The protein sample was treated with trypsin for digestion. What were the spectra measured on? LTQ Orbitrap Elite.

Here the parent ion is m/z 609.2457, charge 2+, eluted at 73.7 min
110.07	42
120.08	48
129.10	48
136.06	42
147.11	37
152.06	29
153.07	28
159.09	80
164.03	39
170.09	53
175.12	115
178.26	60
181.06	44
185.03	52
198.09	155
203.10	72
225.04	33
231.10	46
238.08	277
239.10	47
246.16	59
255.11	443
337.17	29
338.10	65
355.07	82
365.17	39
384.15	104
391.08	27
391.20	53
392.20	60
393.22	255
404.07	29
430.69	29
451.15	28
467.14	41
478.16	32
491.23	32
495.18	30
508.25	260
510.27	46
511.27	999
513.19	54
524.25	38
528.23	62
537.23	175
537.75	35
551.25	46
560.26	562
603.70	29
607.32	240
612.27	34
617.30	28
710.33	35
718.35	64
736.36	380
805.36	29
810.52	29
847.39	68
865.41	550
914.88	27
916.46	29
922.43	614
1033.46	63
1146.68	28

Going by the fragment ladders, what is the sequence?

In neutral form, the 2+ precursor at m/z 609.2457 has a mass of 1216.477 Da.

The y series goes from the C-terminus, and its starting value is water plus a proton (19.018):
y1 175.12: +156.10 = R
y2 246.16: +71.04 = A
y3 393.22: +147.06 = F
y4 508.25: +115.03 = D
y5 607.32: +99.07 = V
y6 736.36: +129.04 = E
y7 865.41: +129.05 = E
y8 922.43: +57.02 = G
Step from the last y ion to MH+: 295.05 = unidentified residues

These steps get as far as (295.05 Da)GEEVDFAR, leaving the gaps open.

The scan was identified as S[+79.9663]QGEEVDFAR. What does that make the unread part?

S[+79.9663]Q accounts for the 295.05 gap (calc. 295.057).
The whole peptide comes to 1216.476 Da, against 1216.477 measured.

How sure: 99%
Assigned peaks:
y1	175.12
y2	246.16
y3	393.22
y4	508.25
y5	607.32
y6	736.36
y7	865.41
y8	922.43
y4-NH3	491.23
y6-H2O	718.35
y7-H2O	847.39
y9-NH3	1033.46
b2-H3PO4	198.09
b3-H3PO4	255.11
b4-H3PO4	384.15
b5-H3PO4	513.19
b6-H3PO4	612.27
precursor-H3PO4++	560.26
imm(F)	120.08